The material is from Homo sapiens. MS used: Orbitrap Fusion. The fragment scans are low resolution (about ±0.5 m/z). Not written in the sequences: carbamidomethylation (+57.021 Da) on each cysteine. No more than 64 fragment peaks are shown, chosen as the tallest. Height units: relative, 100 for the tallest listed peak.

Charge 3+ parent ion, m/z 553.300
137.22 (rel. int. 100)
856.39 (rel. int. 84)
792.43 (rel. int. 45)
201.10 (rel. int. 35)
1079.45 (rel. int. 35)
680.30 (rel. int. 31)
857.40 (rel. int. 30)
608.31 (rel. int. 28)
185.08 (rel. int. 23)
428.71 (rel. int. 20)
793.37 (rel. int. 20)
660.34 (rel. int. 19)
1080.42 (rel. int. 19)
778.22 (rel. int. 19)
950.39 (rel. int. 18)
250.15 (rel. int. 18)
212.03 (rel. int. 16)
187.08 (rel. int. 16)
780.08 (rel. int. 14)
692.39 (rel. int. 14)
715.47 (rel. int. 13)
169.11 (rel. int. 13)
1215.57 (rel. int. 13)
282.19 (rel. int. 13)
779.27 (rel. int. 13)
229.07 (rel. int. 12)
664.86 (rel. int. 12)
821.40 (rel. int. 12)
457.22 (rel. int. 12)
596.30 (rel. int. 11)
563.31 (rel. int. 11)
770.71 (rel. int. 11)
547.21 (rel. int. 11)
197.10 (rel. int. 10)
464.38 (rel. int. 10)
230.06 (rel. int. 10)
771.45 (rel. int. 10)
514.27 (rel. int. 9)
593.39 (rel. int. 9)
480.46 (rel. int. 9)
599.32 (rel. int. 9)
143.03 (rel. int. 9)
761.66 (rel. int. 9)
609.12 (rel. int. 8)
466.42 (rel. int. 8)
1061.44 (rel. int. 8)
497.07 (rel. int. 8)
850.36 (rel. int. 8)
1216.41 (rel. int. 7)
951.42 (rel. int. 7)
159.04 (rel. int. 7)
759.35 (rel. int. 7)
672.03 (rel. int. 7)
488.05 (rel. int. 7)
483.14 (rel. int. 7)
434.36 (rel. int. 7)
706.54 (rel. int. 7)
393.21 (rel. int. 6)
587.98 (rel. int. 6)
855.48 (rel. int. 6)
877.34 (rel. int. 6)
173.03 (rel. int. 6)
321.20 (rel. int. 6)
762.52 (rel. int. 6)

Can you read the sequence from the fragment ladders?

For precursor m/z 553.300 and charge 3+: neutral mass 1656.878 Da.

y ions: C-terminus first, starting mass water plus a proton (19.018):
y(n) 185.08: +166.06 = residues not identified by this step
y(n) 321.20: +136.12 = residues not identified by this step
y(n) 434.36: +113.16 = L/I
y(n) 563.31: +128.95 = E
y(n) 692.39: +129.08 = E
y(n) 821.40: +129.01 = E
y(n) 950.39: +128.99 = E
y(n) 1079.45: +129.06 = E
y(n) 1215.57: +136.12 = residues not identified by this step
Difference between MH+ and the last y ion: 442.32 = residues not identified by this step

Reading, N- to C-terminus: <442.32><136.12>EEEEEL<136.12><166.06> (unresolved stretches are given as masses). Mass does not tell L from I, so L stands for either.

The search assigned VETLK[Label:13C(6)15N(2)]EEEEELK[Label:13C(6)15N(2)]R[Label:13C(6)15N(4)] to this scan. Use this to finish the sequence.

VETL weighs 442.243, for the gap of 442.32.
K[Label:13C(6)15N(2)] weighs 136.109, for the gap of 136.12.
K[Label:13C(6)15N(2)] weighs 136.109, for the gap of 136.12.
R[Label:13C(6)15N(4)] weighs 166.109, for the gap of 166.06.
Calculated mass 1656.878 Da; observed 1656.878 Da.

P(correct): 0.99
Ions assigned: {"y1": 185.08, "a2": 201.10, "b2": 229.07, "y4++": 282.19, "y2": 321.20, "y3": 434.36, "prec-H2O+++": 547.21, "y4": 563.31, "y9-H2O++": 599.32, "y9++": 608.31, "b11-H2O++": 660.34, "y10++": 664.86, "y5": 692.39, "y11-H2O++": 706.54, "y11++": 715.47, "y12++": 780.08, "y6": 821.40, "y7": 950.39, "y7 M+1": 951.42, "y8-H2O": 1061.44, "y8": 1079.45, "y8 M+1": 1080.42, "y9": 1215.57, "y9 M+1": 1216.41}